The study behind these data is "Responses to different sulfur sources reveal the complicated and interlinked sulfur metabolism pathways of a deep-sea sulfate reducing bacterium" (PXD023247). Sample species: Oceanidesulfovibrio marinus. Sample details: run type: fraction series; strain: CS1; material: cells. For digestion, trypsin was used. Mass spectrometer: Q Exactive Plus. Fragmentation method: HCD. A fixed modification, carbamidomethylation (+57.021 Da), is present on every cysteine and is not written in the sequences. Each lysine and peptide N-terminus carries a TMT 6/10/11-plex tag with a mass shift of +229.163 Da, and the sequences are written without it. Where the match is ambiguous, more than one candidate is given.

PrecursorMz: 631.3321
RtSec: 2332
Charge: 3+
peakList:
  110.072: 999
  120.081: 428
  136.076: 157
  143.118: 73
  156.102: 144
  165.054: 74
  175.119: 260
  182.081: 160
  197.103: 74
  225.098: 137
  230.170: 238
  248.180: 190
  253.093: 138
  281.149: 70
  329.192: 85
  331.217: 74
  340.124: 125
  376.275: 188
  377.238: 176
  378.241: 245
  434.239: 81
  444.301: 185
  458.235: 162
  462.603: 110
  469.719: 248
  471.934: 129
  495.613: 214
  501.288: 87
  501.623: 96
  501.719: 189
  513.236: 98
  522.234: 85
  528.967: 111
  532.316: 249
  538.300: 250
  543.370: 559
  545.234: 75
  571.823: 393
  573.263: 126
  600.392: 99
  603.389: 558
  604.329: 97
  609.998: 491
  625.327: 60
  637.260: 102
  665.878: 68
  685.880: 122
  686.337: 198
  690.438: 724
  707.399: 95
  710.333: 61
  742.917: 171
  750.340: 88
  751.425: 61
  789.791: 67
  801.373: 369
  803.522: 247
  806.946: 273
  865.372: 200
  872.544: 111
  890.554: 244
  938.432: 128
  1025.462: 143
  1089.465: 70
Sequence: TIVFISHDLDEAM[Oxidation]R - firm, 99%
Chemical formula: C80[13C]4H135N20[15N]O26S
Order not shown by the fragments: E11-M13
Peak assignments: y1 (175.119), y4 (522.234), y5 (637.260), y6 (750.340), y7 (865.372), y8^2 (501.719), y9 (1089.465), y9^2 (545.234), b1 (331.217), b2 (444.301), b3 (543.370), b4 (690.438), b5 (803.522), b6 (890.554), b8^2 (571.823), b10^2 (685.880), y3-64 (329.192), y4-64 (458.235), y5-64 (573.263), y7-64 (801.373), y8-64 (938.432), y8-64^2 (469.719), y9-64 (1025.462), y9-64^2 (513.236), b6-18 (872.544), precursor-64^3 (609.998), precursor-18^3 (625.327), int SH-28 (197.103), int SH (225.098), int HD (253.093), int SHD (340.124), H immonium (110.072), F immonium (120.081), whole tag (230.170)